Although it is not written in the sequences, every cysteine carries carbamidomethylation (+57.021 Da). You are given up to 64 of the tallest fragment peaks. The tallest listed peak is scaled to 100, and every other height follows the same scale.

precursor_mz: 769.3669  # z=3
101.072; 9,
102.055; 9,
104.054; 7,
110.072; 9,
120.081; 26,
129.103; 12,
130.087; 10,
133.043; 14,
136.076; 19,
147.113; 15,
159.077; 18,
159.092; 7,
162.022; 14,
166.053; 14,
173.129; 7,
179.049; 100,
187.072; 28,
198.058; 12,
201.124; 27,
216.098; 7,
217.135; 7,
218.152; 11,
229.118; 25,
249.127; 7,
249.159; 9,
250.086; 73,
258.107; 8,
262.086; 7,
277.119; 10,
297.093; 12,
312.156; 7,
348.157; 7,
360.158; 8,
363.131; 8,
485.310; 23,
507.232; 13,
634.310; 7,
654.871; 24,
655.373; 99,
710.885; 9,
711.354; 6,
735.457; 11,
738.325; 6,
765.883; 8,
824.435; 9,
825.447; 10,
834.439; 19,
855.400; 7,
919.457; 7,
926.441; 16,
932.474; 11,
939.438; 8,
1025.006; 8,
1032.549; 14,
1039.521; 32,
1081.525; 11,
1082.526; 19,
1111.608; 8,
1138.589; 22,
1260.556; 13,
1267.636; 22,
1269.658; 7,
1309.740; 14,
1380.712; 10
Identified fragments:
179.049	y1
250.086	y2
277.119	b2
348.157	b3
855.400	b8
926.441	b9
1039.521	b10
1138.589	b11
1267.636	b12
1380.712	b13
249.127	a2
216.098	int. SGA
363.131	int. M[Oxidation]NT
102.055	immonium E
104.054	immonium M
110.072	immonium H
120.081	immonium F
133.043	immonium C(cam)
Interpretation: FEALAAHDALVELSGAM[Oxidation]NTVAC
Match probability: 90%
Alternative assignments: nothing close
Mods: oxidation on M17 | Share of listed intensity explained: 37% | From protein: Fumarate hydratase, mitochondrial (FH, A0A8V0Y9B0) | Measured neutral mass: 2305.079 Da | Peptide ends: one end was not made by the enzyme | Order not fixed by the main ion series: F1-E2, L4-D8, S14-V20

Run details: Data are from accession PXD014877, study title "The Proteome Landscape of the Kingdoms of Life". Experimental condition: organism: Gallus gallus; fraction: high-pH fraction 7. Protein cleavage by trypsin. Acquisition details: instrument Q Exactive, fragmentation HCD.